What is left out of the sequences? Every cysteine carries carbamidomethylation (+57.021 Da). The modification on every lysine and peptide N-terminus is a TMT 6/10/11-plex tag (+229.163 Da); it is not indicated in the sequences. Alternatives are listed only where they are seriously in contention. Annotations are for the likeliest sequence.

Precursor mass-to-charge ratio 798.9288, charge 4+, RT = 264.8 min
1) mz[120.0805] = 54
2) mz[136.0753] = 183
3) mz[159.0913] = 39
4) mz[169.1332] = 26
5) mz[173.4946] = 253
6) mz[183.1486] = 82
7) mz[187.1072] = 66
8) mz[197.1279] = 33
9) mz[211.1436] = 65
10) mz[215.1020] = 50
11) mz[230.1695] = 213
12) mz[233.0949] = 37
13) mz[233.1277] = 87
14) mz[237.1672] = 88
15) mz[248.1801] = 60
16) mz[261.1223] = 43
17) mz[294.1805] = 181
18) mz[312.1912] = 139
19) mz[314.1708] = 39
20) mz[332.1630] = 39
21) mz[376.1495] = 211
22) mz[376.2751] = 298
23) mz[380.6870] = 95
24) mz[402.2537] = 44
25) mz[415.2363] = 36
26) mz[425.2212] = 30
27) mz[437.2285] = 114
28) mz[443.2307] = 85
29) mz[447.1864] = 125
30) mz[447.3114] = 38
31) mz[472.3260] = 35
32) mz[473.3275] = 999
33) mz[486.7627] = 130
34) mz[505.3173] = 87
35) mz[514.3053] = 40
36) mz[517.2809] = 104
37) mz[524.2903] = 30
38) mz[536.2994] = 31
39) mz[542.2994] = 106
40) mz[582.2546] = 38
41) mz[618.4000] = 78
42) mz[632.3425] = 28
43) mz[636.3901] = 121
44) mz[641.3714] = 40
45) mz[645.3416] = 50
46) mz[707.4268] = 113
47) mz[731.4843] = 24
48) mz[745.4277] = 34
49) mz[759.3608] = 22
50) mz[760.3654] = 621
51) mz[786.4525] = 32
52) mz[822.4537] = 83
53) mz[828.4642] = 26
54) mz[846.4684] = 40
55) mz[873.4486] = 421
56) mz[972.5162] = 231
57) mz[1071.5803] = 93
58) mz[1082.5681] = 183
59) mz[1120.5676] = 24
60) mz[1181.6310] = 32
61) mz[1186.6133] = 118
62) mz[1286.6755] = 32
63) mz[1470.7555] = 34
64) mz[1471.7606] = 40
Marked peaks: y1 +K 376.2751, y2 +P 473.3275, y2²⁺ 237.1672, y3 +Y 636.3901, y4 +A 707.4268, y5 +D 822.4537, y7 +PY 1082.5681, y8 +V 1181.6310, b2 +TA 402.2537, b3 +D 517.2809, b4 +Q 645.3416, b5 +D 760.3654, b6 +L 873.4486, b7 +V 972.5162, b8 +V 1071.5803, b9 +D 1186.6133, b12 +VGQ 1470.7555, y9-NH3²⁺ 632.3425, internal VP-CO 169.1332, internal PL-CO 183.1486, internal VD-CO 187.1072, internal VP 197.1279, internal PL 211.1436, internal VD 215.1020, internal TM 233.0949, internal PY-CO 233.1277, internal PY 261.1223, internal PLT-H2O 294.1805, internal PLT 312.1912, internal VVD 314.1708, internal TMV 332.1630, internal PYD 376.1495, internal PLTM 443.2307, internal PYDA 447.1864, internal PLTMV 542.2994, internal PLTMVV 641.3714, Y immonium 136.0753, whole tag 230.1695, b12+i 1471.7606
Ranking: {"TADQDLVVDVGQPLTMVVPYDAYPK": 0.99}
Error: +1.0 ppm
Matched intensity: 80%
Bonds covered: 16 of 24
Order not fixed by the main ion series: T1-A2, V10-Q12, P13-V17, P19-Y20

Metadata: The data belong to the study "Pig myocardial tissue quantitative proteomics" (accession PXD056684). Derived from Sus scrofa domesticus. Cleaved with trypsin. Precursors were fragmented using HCD; instrument: Orbitrap Fusion.